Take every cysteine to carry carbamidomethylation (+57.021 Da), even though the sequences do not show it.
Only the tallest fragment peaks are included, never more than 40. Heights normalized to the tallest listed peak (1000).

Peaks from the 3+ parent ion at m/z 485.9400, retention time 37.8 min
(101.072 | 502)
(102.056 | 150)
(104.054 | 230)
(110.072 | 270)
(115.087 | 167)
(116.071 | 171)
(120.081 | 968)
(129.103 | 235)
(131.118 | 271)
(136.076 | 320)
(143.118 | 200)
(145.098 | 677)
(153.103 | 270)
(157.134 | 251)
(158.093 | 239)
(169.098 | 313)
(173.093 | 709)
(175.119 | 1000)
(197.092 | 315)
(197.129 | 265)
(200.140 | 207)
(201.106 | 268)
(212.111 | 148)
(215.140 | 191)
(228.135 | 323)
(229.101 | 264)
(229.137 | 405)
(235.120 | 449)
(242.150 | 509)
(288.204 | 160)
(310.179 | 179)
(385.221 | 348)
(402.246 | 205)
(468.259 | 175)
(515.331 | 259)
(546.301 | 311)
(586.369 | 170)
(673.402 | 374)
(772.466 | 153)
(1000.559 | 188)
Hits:
1. [+42.0106]-TALQPMVSALNIR: confident, 99%
Mods: acetylation on the N-terminus; Chemical formula: C63H110N18O19S; Calculated mass: 1454.7915 Da; Precursor error: +4.6 ppm; Matched intensity: 35%; Protein match: Uromodulin (UMOD, P07911); Neutral mass: 1454.798 Da; Order taken from the database: T1-Q4, P5-M6
Assignments: 101.072 is imm Q, 104.054 is imm M, 116.071 is a1, 158.093 is y1-17, 175.119 is y1, 197.092 is b2-18, 288.204 is y2, 310.179 is b3-18, 385.221 is y3-17, 402.246 is y3, 515.331 is y4, 586.369 is y5, 673.402 is y6, 772.466 is y7, 1000.559 is y9

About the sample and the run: Sample source (organism): Homo sapiens. Recorded for this sample: material: urinary exosomes. The proteins were cleaved with trypsin. Fragmented using HCD.